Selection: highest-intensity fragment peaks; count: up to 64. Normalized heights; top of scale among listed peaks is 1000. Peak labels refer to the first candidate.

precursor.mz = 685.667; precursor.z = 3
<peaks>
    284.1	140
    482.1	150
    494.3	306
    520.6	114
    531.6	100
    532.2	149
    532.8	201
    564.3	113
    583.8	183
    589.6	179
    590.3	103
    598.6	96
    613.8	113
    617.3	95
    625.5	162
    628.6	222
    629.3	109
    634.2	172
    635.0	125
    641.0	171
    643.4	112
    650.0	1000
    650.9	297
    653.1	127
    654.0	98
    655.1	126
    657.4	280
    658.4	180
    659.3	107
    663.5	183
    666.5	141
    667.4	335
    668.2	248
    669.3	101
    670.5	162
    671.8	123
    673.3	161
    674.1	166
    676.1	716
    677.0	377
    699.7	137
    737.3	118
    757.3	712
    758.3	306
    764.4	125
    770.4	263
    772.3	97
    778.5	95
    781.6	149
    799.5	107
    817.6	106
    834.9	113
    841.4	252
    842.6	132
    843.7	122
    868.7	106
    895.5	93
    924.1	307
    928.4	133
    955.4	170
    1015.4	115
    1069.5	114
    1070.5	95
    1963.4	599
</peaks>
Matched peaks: y2 = 284.1, b5 = 482.1, y4 = 494.3, b10²⁺ = 520.6, b6 = 629.3, b13-H2O²⁺ or y18-H2O³⁺ = 634.2, y12-H2O²⁺ = 641.0, b13²⁺ = 643.4, y12²⁺ = 650.0, y5 = 657.4, b14²⁺ = 699.7, b7 = 757.3, b7 M+1 = 758.3, y6 = 770.4, y14-H2O²⁺ = 778.5, b15²⁺ = 781.6, y7 = 841.4, y7 M+1 = 842.6, y17²⁺ = 924.1, y8 = 928.4, b18²⁺ = 955.4, y9 = 1015.4
Sequence: HASADFQPGESSALYPLHK
Estimated confidence: very high
Other contenders: none in contention
Modified residues: none
Molecular formula: C92H135N25O29
Explained intensity: 42%
Backbone bonds with an ion: 12 of 18
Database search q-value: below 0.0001
Order taken from the database: H1-A2, S3-D5, P8-E10, P16-L17

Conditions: Species of origin: Magallana gigas. The proteins underwent trypsin digestion. Fragments were measured at unit resolution, so match them within 0.5 m/z.